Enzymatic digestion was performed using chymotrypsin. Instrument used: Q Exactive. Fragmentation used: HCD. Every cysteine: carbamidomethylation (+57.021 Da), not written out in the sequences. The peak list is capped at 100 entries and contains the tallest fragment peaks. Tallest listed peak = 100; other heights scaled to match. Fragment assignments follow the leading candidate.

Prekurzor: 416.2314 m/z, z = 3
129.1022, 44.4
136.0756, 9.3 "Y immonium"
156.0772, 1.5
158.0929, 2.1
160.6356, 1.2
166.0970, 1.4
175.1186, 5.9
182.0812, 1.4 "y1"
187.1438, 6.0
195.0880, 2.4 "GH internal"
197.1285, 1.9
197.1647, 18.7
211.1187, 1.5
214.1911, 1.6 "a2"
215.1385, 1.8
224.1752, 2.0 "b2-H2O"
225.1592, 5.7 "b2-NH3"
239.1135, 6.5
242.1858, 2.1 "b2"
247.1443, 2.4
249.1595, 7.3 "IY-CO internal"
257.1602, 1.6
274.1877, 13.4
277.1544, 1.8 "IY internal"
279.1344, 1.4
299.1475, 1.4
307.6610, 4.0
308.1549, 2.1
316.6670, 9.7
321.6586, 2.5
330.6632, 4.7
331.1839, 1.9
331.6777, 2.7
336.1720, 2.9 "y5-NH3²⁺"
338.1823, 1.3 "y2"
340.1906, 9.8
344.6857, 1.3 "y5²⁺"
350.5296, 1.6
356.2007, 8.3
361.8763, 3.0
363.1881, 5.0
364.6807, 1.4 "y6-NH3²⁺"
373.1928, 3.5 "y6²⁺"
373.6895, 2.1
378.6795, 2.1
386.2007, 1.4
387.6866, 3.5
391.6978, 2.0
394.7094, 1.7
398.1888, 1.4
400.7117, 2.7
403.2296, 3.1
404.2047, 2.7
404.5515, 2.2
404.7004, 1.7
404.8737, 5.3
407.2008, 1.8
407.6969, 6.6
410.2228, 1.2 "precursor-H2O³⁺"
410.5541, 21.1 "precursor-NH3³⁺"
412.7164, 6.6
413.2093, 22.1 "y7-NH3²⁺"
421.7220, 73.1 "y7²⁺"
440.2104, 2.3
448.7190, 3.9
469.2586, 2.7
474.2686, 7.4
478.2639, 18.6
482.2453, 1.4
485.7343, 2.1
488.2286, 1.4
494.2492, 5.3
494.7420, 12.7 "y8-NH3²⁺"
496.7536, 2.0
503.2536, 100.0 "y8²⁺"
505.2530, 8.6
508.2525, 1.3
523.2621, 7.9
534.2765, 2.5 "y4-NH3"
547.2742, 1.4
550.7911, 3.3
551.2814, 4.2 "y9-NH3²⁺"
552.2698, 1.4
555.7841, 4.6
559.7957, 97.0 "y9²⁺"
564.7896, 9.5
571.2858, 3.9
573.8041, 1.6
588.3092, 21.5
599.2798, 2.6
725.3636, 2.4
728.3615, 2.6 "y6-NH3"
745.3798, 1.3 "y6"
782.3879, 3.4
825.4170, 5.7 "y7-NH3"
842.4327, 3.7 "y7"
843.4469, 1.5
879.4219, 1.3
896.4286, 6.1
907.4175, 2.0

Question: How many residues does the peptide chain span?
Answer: Peptide length = 10 residues.

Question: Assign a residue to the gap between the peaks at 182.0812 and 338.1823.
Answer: Between the peaks lies a gap of 156.1011, matching arginine (R), for which the residue mass is 156.1011.

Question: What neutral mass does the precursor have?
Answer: 1245.672 Da, where the mass equals 3 times (m/z − 1.00728).

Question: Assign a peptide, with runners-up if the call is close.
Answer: KIYPGHGRRY (prob. 99%)

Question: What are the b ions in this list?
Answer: b2.

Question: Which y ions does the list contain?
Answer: y1, y2, y5, y6, y7, y8 and y9.

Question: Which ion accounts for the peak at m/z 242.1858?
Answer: At m/z 242.1858 the ion is b2, which denotes the first 2 residues (KI), charge 1+.

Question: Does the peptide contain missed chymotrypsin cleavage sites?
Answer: Zero.